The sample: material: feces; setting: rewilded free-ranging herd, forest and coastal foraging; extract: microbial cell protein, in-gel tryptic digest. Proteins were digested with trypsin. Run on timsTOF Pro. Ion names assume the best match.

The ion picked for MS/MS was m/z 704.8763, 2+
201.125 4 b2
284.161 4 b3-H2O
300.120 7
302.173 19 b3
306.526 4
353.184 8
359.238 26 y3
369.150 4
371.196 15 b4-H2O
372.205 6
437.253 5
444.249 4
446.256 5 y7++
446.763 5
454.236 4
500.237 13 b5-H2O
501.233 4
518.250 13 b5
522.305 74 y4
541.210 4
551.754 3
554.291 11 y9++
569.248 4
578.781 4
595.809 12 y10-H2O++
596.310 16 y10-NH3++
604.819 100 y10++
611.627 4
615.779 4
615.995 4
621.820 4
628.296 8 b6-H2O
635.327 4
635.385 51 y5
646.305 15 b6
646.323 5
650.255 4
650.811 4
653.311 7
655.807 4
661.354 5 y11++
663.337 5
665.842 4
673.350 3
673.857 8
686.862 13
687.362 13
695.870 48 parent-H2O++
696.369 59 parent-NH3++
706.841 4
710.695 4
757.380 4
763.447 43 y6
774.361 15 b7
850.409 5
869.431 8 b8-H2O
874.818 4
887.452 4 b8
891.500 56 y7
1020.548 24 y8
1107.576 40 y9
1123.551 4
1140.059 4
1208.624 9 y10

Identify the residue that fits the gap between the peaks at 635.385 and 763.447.
Observed difference: 128.062. Matching residue: glutamine (Q). Residue mass: 128.059.

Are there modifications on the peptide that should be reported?
The answer is no.

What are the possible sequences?
SLTSEQQIYAIR
P(correct): 99%

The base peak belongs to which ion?
At m/z 604.819: y10++, corresponding to the last 10 residues (TSEQQIYAIR), charge 2+.

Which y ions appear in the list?
y3, y4, y5, y6, y7, y8, y9, y10 and y11.